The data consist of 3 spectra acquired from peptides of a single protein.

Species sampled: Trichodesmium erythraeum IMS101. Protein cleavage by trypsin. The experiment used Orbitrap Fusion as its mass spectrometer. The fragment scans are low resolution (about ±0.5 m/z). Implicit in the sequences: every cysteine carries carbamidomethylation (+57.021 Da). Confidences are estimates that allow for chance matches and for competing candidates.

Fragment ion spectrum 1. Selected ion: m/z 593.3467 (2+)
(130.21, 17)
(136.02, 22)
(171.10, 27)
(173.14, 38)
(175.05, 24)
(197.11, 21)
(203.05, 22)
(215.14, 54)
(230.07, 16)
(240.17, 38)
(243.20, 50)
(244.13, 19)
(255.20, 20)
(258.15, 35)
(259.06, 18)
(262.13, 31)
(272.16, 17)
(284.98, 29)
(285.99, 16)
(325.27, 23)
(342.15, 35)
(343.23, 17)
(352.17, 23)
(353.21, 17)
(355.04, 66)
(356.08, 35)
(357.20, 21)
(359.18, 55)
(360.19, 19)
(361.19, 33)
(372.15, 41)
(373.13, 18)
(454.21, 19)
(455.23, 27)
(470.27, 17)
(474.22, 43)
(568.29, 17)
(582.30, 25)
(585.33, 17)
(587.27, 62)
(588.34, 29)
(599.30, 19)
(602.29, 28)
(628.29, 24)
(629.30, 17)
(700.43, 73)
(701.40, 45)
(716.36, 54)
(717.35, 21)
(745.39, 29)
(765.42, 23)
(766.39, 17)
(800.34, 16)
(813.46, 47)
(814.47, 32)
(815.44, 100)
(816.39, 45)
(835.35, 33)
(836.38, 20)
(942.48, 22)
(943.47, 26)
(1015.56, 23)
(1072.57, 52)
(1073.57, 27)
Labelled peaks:
mz,ion
171.10,b2+
230.07,a3+
240.17,b3-H2O+
258.15,b3+
262.13,y2+
359.18,y6++
361.19,y3+
470.27,b5+
474.22,y4+
602.29,y5+
716.36,y6+
717.35,y6+ M+1
815.44,y7+
816.39,y7+ M+1
1015.56,y9+
1072.57,y10+
1073.57,y10+ M+1
Call: IGSIVNQIVDK - very strong

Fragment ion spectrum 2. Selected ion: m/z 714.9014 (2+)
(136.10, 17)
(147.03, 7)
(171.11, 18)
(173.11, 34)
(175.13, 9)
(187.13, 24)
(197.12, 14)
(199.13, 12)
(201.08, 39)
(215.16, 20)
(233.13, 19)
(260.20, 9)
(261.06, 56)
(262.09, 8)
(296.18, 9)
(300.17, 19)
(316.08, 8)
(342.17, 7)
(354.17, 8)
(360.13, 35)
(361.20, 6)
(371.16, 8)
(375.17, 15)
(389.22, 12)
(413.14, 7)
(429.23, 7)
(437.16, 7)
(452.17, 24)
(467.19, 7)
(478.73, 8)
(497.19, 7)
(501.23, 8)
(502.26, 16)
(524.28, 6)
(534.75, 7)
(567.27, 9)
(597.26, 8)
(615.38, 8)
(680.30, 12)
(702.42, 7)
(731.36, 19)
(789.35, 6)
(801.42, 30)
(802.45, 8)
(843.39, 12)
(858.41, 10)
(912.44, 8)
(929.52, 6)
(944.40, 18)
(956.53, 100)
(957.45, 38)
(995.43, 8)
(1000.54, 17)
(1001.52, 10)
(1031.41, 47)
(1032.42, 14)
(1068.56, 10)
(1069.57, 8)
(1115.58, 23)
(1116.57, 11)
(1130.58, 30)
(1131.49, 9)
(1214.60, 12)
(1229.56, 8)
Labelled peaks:
mz,ion
147.03,y1+
187.13,a2+
197.12,b2-H2O+
215.16,b2+
260.20,y2+
296.18,b3-H2O+
371.16,y3-H2O+
389.22,y3+
429.23,b4+
501.23,y9++
502.26,y4+
615.38,y5+
801.42,y7+
802.45,y7+ M+1
912.44,y8-NH3+
929.52,y8+
1000.54,y9+
1001.52,y9+ M+1
1115.58,y10+
1116.57,y10+ M+1
1214.60,y11+
Call: ITVDAQGEILELK - very strong

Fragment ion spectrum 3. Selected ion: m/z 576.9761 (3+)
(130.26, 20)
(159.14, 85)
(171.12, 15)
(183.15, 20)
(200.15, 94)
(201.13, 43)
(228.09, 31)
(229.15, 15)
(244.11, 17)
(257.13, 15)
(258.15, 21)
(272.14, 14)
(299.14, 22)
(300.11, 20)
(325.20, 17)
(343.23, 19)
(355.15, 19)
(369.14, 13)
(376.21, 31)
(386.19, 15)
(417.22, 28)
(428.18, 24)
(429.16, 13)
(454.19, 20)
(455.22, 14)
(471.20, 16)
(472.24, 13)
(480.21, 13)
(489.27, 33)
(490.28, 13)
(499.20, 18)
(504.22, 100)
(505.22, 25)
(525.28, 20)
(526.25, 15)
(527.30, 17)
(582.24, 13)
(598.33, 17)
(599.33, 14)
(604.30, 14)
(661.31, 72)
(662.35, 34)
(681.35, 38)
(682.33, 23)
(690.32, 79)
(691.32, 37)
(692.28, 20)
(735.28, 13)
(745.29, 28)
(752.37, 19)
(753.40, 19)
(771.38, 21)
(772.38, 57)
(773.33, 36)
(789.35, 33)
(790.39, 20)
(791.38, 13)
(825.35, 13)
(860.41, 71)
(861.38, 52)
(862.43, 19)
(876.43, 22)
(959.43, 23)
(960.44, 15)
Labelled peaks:
mz,ion
200.15,a2+
228.09,b2+
257.13,y2-H2O+
258.15,y2-NH3+
299.14,b3+
376.21,y3+
428.18,b4+
480.21,y9++
489.27,y4+
490.28,y4+ M+1
527.30,b5+
598.33,b6+
604.30,y5+
661.31,y6+
662.35,y6+ M+1
681.35,b7-H2O+
752.37,b8-H2O+
771.38,y7-H2O+
772.38,y7-NH3+
773.33,y7-NH3+ M+1
789.35,y7+
790.39,y7+ M+1
860.41,y8+
959.43,y9+
960.44,y9+ M+1
Call: NIAEVATAVAQGDLTQK - very strong

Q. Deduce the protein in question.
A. Methyl-accepting chemotaxis sensory transducer (Tery_4229, Q10WZ4).

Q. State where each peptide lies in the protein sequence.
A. IGSIVNQIVDK (180-190), NIAEVATAVAQGDLTQK (244-260), ITVDAQGEILELK (261-273).

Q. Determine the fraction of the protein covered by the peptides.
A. 41 out of 1150 residues (4%).